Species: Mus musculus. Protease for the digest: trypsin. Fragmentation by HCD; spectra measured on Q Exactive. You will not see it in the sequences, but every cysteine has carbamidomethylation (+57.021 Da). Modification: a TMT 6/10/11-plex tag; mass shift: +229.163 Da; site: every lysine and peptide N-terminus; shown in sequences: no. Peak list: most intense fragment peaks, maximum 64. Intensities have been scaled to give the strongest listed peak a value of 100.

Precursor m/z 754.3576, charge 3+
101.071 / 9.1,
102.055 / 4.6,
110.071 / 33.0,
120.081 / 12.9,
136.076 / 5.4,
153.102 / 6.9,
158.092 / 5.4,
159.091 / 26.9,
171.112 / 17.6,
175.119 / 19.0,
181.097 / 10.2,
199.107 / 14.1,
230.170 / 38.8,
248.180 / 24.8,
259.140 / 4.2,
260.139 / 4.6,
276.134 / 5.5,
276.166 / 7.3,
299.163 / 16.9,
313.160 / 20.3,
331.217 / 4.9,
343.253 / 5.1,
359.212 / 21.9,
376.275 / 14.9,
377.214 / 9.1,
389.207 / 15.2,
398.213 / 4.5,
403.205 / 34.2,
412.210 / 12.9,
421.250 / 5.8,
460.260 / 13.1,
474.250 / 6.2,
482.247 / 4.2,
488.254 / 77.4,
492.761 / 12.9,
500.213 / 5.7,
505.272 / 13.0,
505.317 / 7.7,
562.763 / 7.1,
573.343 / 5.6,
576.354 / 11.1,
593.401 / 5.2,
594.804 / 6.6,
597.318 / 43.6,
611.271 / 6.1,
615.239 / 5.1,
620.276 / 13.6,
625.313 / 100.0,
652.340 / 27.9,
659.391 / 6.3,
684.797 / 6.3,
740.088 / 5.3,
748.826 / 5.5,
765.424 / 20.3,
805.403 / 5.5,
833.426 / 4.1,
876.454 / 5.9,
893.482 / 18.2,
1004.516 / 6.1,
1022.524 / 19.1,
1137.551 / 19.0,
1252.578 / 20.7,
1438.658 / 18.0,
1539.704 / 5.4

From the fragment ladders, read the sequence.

The precursor at m/z 754.3576, charge 3+, has a neutral mass of 2260.051 Da.

The y series is read from the C-terminus and starts from water plus a proton (19.018):
y1 175.119: +156.101 = R
y2 276.166: +101.047 = T
y3 377.214: +101.048 = T
y4 505.272: +128.058 = Q
y5 652.340: +147.068 = F
y6 765.424: +113.084 = L/I
y7 893.482: +128.058 = Q
y8 1022.524: +129.042 = E
y9 1137.551: +115.027 = D
y10 1252.578: +115.027 = D
y11 1438.658: +186.080 = W
y12 1539.704: +101.046 = T
Whole peptide (MH+) minus the last y ion: 721.35 = a gap of unknown composition

b-ion series, N-terminus onward, starting at 1.007 (a proton):
b1 359.212: +358.205 = E with the terminal +229.16
b2 488.254: +129.042 = E
b3 625.313: +137.059 = H

Joining the ladders at b 625.313 and y 1539.704: 97.05 = P

Answer: the peptide is EEHPTWDDEQLFQTTR, with calculated mass 2260.060 Da. The masses do not tell L from I, so that choice is not read from the ladders.

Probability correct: 0.99
Fragment assignments:
101.071	imm(Q)
102.055	imm(E)
110.071	imm(H)
120.081	imm(F)
158.092	y1-NH3
159.091	imm(W)
171.112	PT-CO internal
175.119	y1
181.097	PT-H2O internal
199.107	PT internal
230.170	cleaved tag
259.140	y2-NH3
276.134	FQ internal
276.166	y2
313.160	b3++
331.217	a1
359.212	b1
377.214	y3
403.205	b5-H2O++
412.210	b5++
460.260	a2
488.254	b2
500.213	PTWD internal
505.272	y4
562.763	b7++
597.318	a3
611.271	b8-H2O++
615.239	PTWDD internal
620.276	b8++
625.313	b3
652.340	y5
684.797	b9++
748.826	b10++
765.424	y6
805.403	b5-H2O
876.454	y7-NH3
893.482	y7
1004.516	y8-H2O
1022.524	y8
1137.551	y9
1252.578	y10
1438.658	y11
1539.704	y12